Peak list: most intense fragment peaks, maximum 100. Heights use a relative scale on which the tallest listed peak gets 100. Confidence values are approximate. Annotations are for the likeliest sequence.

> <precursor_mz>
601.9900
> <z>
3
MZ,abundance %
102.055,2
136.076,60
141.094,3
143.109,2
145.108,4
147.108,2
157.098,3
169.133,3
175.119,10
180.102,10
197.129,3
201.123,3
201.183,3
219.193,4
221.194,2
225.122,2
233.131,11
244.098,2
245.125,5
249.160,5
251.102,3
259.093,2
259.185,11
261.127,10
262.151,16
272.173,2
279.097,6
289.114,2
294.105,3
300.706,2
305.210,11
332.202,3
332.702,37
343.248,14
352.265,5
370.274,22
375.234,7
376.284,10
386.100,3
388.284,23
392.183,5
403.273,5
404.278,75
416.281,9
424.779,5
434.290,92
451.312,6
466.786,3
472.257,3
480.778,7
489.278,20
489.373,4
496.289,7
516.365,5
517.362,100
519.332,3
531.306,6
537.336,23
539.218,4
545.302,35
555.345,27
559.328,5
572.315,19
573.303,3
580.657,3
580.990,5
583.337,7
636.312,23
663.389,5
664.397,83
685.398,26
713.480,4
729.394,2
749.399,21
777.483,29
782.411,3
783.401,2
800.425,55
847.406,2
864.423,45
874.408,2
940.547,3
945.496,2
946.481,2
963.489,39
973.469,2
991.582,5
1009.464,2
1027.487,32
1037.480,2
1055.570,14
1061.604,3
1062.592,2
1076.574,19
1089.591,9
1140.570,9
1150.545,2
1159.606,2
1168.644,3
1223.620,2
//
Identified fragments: 175.119 = y1 +R; 262.151 = y2 +S; 375.234 = y3 +I; 489.278 = y4 +N; 636.312 = y5 +M(ox); 749.399 = y6 +L; 864.423 = y7 +D; 1027.487 = y8 +Y; 1140.570 = y9 +I; 404.278 = b1 +(itraq8)-V; 517.362 = b2 +L; 664.397 = b3 +M(ox); 777.483 = b4 +I; 940.547 = b5 +Y; 1055.570 = b6 +D; 1168.644 = b7 +L; 245.125 = y2-NH3; 472.257 = y4-NH3; 572.315 = y5-CH4SO; 685.398 = y6-CH4SO; 800.425 = y7-CH4SO; 847.406 = y7-NH3; 963.489 = y8-CH4SO; 1009.464 = y8-H2O; 1076.574 = y9-CH4SO; 713.480 = b4-CH4SO; 376.284 = a1; 489.373 = a2; 580.657 = parent-CH4SO+++; 201.123 = IS internal; 233.131 = LM(ox)-CO internal; 251.102 = YD-CO internal; 261.127 = LM(ox) internal; 279.097 = YD internal; 392.183 = IYD internal; 539.218 = M(ox)IYD internal; 136.076 = imm(Y); 305.210 = intact tag; 580.990 = parent-CH4SO+++ isotope
Interpretation: (itraq8)-VLM(ox)IYDLM(ox)NISR
Confidence: 0.99
Modified residues: an iTRAQ 8-plex tag on the N-terminus, oxidation on M3 and oxidation on M8 | Precursor mass error: -5.3 ppm | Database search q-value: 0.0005 | Taxon: Phaeodactylum tricornutum | Measured neutral mass: 1802.948 Da

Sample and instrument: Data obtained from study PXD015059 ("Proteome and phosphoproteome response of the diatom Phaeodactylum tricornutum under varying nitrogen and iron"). The sample analysed here came from Phaeodactylum tricornutum. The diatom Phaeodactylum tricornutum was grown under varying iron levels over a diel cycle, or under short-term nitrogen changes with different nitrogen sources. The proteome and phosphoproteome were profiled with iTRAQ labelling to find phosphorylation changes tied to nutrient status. Sample conditions: material: cells. The digestion used trypsin. Note that the instrument was LTQ Orbitrap Velos.